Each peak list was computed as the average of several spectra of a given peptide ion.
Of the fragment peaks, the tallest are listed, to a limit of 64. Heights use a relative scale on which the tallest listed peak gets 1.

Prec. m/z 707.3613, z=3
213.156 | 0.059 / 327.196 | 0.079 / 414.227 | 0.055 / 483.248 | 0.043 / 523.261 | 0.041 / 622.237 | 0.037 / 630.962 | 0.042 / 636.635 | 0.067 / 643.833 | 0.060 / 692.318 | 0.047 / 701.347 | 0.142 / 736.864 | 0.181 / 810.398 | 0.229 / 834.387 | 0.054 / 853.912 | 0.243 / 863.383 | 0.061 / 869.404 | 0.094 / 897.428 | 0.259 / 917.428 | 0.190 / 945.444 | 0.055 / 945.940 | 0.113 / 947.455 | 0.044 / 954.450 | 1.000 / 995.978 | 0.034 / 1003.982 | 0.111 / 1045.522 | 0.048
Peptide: LVNSSFADLQKPQMELDGK 99%
Chemical formula: C92H150N24O31S; Theoretical neutral mass: 2119.0620 Da; Share of listed intensity explained: 91%; Residues the ladder does not order: L9-Q10, P12-Q13, M14-K19
Assignments:
213.16: b2
327.20: b3
414.23: b4
483.25: b5-H2O
523.26: y9++
636.64: y17+++
643.83: y11++
692.32: y6
701.35: y12++
736.86: y13++
810.40: y14++
834.39: b8
853.91: y15++
897.43: y16++
917.43: y8
945.44: y17-H2O++
945.94: y17-NH3++
954.45: y17++
1003.98: y18++
1045.52: y9

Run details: Biological source: Zea mays. Fragmentation technique: CID.